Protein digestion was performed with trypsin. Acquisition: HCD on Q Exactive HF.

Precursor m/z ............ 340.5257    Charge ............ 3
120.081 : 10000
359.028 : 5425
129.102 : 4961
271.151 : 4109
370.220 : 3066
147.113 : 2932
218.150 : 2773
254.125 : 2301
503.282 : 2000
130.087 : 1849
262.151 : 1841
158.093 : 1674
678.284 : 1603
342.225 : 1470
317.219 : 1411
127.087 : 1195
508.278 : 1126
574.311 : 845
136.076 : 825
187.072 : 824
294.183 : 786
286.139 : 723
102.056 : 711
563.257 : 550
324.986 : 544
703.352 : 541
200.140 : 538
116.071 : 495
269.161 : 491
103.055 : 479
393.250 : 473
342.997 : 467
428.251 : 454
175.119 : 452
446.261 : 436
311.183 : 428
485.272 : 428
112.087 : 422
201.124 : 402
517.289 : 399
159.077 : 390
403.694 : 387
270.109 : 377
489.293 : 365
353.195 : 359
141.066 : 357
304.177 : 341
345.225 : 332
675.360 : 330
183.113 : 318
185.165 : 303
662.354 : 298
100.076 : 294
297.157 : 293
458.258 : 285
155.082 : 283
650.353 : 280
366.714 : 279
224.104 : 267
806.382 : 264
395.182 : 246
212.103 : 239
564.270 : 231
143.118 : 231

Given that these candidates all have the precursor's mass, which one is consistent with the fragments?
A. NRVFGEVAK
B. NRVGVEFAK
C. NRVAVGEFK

The answer is A. The b and y ions that match come to 11 for A, 6 for B and 5 for C.

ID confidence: almost certain, 99%
Ions assigned: 102.06 (E immonium); 112.09 (R-NH3 immonium); 120.08 (F immonium); 129.10 (y1-H2O); 130.09 (y1-NH3); 147.11 (y1); 159.08 (int. GE-CO); 187.07 (int. GE); 200.14 (y2-H2O); 201.12 (y2-NH3); 218.15 (y2); 254.13 (b2-NH3); 271.15 (b2); 286.14 (int. GEV); 317.22 (y3); 342.23 (a3); 353.20 (b3-NH3); 370.22 (b3); 428.25 (y4-H2O); 446.26 (y4); 485.27 (y5-H2O); 489.29 (a4); 503.28 (y5); 517.29 (b4); 574.31 (b5); 650.35 (y6); 675.36 (a6); 703.35 (b6)